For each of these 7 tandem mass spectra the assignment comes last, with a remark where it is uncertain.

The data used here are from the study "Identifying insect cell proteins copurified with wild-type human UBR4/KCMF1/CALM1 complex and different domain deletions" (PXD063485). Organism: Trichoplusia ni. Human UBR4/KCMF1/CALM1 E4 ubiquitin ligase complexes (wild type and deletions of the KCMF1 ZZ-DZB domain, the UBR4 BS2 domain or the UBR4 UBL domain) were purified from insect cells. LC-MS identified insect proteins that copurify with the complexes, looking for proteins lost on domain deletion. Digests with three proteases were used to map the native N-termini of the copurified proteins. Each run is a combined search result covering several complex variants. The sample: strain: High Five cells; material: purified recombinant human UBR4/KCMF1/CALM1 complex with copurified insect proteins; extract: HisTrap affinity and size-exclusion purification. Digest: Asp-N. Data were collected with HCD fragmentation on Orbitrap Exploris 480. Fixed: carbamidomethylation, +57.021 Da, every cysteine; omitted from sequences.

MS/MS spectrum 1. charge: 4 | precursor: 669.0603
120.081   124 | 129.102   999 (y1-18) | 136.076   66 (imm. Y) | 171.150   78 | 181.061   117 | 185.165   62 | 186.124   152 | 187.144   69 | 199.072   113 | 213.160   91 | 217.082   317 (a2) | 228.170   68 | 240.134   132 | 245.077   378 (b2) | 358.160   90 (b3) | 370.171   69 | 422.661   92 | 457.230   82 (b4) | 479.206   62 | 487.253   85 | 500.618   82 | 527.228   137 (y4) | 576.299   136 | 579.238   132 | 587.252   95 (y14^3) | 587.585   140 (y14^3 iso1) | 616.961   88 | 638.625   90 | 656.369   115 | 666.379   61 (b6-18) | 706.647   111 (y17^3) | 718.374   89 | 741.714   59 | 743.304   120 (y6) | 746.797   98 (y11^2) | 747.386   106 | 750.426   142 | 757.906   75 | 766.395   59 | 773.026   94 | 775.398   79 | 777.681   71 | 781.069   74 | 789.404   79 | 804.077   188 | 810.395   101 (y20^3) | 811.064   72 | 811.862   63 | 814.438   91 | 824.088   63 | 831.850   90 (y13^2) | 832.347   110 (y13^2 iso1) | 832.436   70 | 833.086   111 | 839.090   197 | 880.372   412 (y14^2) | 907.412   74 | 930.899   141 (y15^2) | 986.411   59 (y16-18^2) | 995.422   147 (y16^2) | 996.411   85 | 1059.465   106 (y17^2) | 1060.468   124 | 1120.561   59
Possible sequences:
* DEIVVKETPGLCRCCLSEGCYK - confident, 99%
Backbone bonds with an ion: 11 of 21
Protein's organism: Trichoplusia ni

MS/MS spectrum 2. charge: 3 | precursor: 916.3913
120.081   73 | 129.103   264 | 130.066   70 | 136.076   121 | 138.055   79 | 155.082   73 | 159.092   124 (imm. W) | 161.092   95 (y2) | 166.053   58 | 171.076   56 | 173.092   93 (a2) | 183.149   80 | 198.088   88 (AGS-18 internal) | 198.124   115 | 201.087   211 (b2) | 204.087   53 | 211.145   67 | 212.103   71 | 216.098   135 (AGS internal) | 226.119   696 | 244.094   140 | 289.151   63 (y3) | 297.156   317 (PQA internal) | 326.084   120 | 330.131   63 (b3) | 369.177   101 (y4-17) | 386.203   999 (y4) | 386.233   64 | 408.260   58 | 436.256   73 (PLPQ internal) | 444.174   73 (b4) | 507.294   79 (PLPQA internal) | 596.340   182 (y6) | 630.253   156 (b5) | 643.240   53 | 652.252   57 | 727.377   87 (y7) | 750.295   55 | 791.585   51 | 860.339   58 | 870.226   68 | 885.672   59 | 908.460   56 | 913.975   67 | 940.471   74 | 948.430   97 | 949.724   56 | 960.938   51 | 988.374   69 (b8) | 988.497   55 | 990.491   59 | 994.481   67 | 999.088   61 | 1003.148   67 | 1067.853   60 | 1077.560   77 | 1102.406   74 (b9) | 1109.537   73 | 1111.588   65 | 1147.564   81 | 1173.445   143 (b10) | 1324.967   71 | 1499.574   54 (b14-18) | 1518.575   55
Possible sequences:
* AEENWNDENAEAGSMAVDSMPLPQAA - fairly confident, 90%
Backbone bonds with an ion: 12 of 25
Protein's organism: Trichoplusia ni

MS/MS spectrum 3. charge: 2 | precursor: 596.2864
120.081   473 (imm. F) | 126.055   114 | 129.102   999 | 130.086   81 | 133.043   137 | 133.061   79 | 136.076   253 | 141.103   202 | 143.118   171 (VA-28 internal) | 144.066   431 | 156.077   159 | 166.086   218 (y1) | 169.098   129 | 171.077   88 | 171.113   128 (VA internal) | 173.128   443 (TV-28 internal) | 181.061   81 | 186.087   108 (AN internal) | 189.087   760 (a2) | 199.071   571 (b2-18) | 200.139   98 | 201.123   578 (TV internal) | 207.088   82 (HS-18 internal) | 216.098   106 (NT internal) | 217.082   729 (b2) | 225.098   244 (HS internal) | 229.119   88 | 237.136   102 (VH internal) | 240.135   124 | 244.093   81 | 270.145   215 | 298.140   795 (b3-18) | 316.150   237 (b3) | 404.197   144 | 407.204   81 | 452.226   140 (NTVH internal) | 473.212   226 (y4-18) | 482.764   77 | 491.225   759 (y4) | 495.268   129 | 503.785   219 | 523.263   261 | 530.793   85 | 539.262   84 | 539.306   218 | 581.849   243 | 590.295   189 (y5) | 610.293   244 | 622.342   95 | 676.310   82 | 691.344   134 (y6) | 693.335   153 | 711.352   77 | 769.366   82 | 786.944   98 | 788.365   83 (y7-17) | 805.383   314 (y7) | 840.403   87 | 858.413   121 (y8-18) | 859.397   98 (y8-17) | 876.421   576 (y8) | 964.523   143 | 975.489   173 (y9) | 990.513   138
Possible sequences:
* DTVANTVHSTF - confident, 99%
Backbone bonds with an ion: 7 of 10
Protein's organism: Trichoplusia ni

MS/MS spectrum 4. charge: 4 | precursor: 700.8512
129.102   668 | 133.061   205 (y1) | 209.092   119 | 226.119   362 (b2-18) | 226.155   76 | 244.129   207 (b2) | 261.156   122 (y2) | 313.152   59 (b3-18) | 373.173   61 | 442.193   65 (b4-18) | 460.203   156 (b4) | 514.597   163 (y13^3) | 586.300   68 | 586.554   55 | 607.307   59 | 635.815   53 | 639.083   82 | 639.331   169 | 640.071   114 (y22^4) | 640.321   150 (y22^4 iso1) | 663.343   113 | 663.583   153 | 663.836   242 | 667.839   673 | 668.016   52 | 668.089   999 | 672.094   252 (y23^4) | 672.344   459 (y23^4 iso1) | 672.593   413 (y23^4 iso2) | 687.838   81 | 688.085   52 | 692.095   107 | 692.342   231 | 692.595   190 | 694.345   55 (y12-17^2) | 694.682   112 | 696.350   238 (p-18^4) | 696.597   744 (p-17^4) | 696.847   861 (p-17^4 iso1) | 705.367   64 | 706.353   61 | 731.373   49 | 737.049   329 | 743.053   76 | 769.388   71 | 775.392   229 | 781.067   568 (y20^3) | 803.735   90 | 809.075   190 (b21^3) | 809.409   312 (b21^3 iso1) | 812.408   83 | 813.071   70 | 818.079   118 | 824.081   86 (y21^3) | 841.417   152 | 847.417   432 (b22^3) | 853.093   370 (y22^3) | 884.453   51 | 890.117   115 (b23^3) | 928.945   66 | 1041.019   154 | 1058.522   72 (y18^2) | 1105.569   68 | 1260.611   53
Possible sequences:
* DKSEPKSEKTEHRSERAETKADKN - fairly confident, 90%
Backbone bonds with an ion: 9 of 23
Protein's organism: Trichoplusia ni

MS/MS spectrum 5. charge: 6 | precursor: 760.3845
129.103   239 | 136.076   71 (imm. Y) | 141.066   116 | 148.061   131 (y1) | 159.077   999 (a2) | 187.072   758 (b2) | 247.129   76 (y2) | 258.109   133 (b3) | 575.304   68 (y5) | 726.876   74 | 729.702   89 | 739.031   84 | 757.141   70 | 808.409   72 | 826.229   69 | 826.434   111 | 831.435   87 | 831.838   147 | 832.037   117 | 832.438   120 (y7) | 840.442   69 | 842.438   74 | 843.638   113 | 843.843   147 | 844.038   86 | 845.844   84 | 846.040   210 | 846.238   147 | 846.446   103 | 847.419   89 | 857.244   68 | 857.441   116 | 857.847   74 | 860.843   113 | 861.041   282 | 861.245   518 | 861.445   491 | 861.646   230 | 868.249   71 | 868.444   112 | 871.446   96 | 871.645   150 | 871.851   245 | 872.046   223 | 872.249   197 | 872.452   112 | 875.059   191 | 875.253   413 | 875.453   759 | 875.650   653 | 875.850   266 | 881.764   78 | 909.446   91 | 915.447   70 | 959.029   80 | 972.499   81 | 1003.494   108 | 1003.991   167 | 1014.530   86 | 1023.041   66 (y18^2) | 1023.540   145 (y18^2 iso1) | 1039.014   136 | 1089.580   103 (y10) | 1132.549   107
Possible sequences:
* DAASAESLRASWRNQDLYIDHLETLNKQLEGSLEKAKEVE - tentative, 60%
* none of these - tentative, 40%

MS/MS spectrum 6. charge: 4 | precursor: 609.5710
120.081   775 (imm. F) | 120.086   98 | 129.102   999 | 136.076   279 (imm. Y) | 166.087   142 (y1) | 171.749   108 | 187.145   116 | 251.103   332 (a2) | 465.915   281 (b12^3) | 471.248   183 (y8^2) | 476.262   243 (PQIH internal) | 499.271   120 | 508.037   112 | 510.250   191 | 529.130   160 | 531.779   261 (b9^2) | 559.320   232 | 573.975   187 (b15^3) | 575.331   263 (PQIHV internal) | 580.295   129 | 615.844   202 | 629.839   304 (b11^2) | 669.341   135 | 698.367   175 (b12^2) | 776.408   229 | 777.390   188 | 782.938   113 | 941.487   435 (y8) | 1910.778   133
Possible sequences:
* DYKTTPKIDPVHVPQIHVSNF - fairly confident, 90%
Backbone bonds with an ion: 6 of 20
Protein's organism: Trichoplusia ni

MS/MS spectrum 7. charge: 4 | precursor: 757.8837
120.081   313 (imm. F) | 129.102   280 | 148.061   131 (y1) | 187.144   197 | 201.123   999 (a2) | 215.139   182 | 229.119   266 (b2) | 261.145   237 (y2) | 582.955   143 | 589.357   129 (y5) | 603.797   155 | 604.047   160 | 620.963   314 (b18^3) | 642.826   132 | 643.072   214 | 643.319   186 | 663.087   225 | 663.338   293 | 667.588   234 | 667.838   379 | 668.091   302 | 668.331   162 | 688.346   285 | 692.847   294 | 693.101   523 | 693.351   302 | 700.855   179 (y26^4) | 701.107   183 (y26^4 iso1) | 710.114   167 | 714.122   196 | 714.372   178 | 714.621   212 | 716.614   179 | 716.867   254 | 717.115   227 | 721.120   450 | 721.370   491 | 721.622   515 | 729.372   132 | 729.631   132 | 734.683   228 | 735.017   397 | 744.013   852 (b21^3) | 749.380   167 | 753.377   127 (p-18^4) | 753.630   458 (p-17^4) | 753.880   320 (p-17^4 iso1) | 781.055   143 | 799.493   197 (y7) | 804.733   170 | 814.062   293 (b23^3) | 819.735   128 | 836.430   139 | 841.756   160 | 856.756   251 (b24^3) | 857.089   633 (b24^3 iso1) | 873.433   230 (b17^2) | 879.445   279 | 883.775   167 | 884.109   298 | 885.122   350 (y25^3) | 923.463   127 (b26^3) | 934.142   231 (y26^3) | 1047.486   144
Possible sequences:
* DIFGMGGGSRGRVPRSDDTMHPLKVTLE - fairly confident, 90%
Backbone bonds with an ion: 9 of 27
Protein's organism: Trichoplusia ni